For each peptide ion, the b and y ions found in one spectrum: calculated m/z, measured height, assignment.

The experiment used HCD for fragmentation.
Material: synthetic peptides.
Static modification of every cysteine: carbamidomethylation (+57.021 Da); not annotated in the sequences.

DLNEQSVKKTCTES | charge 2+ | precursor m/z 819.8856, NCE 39
[
106.050;6% <y1>
229.118;100% <b2>
235.092;5% <y2>
336.140;9% <y3>
343.161;55% <b3>
472.204;39% <b4>
496.171;6% <y4>
572.304;3% <b10^2>
584.287;3% <y10^2>
597.218;4% <y5>
600.262;3% <b5>
648.809;6% <y11^2>
687.294;5% <b6>
725.313;41% <y6>
853.408;35% <y7>
952.477;8% <y8>
1039.509;19% <y9>
1167.567;3% <y10>
1296.610;4% <y11>
]

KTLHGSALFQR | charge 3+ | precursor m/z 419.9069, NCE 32
[
175.119;24% <y1>
225.627;4% <y3^2>
240.650;10% <b4^2>
269.161;5% <b5^2>
282.169;3% <y4^2>
303.178;27% <y2>
312.677;6% <b6^2>
343.234;2% <b3>
348.195;4% <b7^2>
404.737;2% <b8^2>
450.246;100% <y3>
458.243;57% <y8^2>
480.293;4% <b4>
514.785;3% <y9^2>
537.314;2% <b5>
563.330;46% <y4>
565.309;10% <y10^2>
624.346;2% <b6>
634.367;30% <y5>
695.383;9% <b7>
721.399;23% <y6>
778.421;63% <y7>
808.468;2% <b8>
915.480;10% <y8>
]

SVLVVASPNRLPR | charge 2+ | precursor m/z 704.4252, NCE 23
[
175.119;41% <y1>
187.108;43% <b2>
272.172;51% <y2>
300.192;100% <b3>
376.730;11% <y6^2>
385.256;30% <y3>
399.260;86% <b4>
420.246;13% <y7^2>
455.764;9% <y8^2>
505.299;20% <y9^2>
554.833;14% <y10^2>
569.366;21% <b6>
611.375;28% <y11^2>
656.398;12% <b7>
752.453;16% <y6>
839.485;14% <y7>
910.522;13% <y8>
1009.590;18% <y9>
]

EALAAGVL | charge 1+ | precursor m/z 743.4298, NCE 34
[
132.102;55% <y1>
201.087;100% <b2>
231.170;26% <y2>
314.171;90% <b3>
385.208;61% <b4>
456.245;55% <b5>
513.267;66% <b6>
612.335;75% <b7>
]

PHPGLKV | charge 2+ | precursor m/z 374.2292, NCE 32
[
118.086;4% <y1>
235.119;100% <b2>
246.181;23% <y2>
257.173;1% <y5^2>
325.703;7% <y6^2>
359.265;4% <y3>
389.193;3% <b4>
416.287;6% <y4>
502.277;6% <b5>
513.340;52% <y5>
650.398;2% <y6>
]

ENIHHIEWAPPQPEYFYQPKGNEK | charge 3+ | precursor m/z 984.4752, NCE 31
[
147.113;6% <y1>
447.220;20% <y4>
494.236;16% <b4>
555.783;8% <y9^2>
565.773;17% <b9^2>
575.315;7% <y5>
614.299;20% <b10^2>
631.295;29% <b5>
637.314;24% <y10^2>
672.367;88% <y6>
726.855;7% <b12^2>
744.379;37% <b6>
750.362;27% <y12^2>
862.918;6% <y14^2>
873.421;30% <b7>
911.444;93% <y15^2>
963.489;20% <y8>
1059.501;35% <b8>
1104.523;6% <y18^2>
1110.558;16% <y9>
1130.538;100% <b9>
1273.621;20% <y10>
1452.702;11% <b12>
1499.717;58% <y12>
1724.828;8% <y14>
]

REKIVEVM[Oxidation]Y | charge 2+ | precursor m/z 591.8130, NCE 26
[
182.081;17% <y1>
286.151;5% <b2>
313.703;2% <b5^2>
329.117;99% <y2>
378.224;6% <b6^2>
427.758;29% <b7^2>
428.185;23% <y3>
501.276;78% <b8^2>
527.330;18% <b4>
557.228;6% <y4>
626.398;40% <b5>
656.296;5% <y5>
755.441;77% <b6>
854.509;100% <b7>
1001.545;10% <b8>
]

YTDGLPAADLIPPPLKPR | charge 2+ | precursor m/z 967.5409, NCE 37
[
175.119;4% <y1>
265.118;5% <b2>
272.172;7% <y2>
380.145;2% <b3>
400.267;2% <y3>
437.167;7% <b4>
550.251;2% <b5>
610.404;4% <y5>
707.456;8% <y6>
804.509;100% <y7>
917.593;11% <y8>
1030.677;14% <y9>
1145.704;8% <y10>
1216.741;5% <y11>
1287.778;3% <y12>
1384.831;34% <y13>
]

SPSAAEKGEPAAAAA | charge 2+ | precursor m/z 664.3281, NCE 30
[
161.092;41% <y2>
185.092;16% <b2>
232.129;5% <y3>
272.124;9% <b3>
303.166;5% <y4>
343.161;8% <b4>
414.198;12% <b5>
471.256;14% <y6>
477.730;6% <b10^2>
513.249;33% <b11^2>
543.241;10% <b6>
548.767;100% <b12^2>
584.286;94% <b13^2>
619.804;15% <b14^2>
728.357;6% <b8>
857.400;28% <b9>
985.495;9% <y11>
1025.490;14% <b11>
1096.527;22% <b12>
1167.564;17% <b13>
]

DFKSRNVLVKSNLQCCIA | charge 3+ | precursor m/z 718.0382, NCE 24
[
203.139;28% <y2>
263.103;4% <b2>
363.170;15% <y3>
424.225;6% <b7^2>
480.767;14% <b8^2>
523.200;17% <y4>
530.301;22% <b9^2>
594.348;11% <b10^2>
634.331;4% <b5>
637.864;4% <b11^2>
694.886;6% <b12^2>
751.428;22% <b13^2>
815.457;61% <b14^2>
847.442;6% <b7>
881.459;6% <y15^2>
895.473;52% <b15^2>
945.506;7% <y16^2>
960.526;6% <b8>
975.488;100% <b16^2>
1032.030;8% <b17^2>
1059.595;16% <b9>
1093.513;4% <y9>
]

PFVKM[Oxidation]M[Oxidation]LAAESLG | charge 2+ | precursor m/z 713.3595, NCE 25
[
189.123;13% <y2>
245.128;18% <b2>
276.155;15% <y3>
344.197;12% <b3>
405.198;9% <y4>
440.227;2% <b7^2>
475.746;12% <b8^2>
476.235;10% <y5>
511.264;18% <b9^2>
547.272;3% <y6>
575.785;55% <b10^2>
619.301;100% <b11^2>
660.356;3% <y7>
664.833;2% <y12^2>
675.843;36% <b12^2>
766.363;5% <b6>
807.392;2% <y8>
879.447;12% <b7>
950.484;20% <b8>
1021.521;20% <b9>
1082.522;6% <y10>
1150.563;18% <b10>
1181.590;6% <y11>
1237.596;8% <b11>
]

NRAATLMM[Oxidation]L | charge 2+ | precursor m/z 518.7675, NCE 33
[
132.102;6% <y1>
271.151;3% <b2>
279.137;32% <y2>
314.182;3% <b6^2>
342.188;1% <b3>
379.703;3% <b7^2>
410.178;6% <y3>
413.226;5% <b4>
453.220;4% <b8^2>
514.273;16% <b5>
627.357;88% <b6>
758.398;100% <b7>
905.433;18% <b8>
]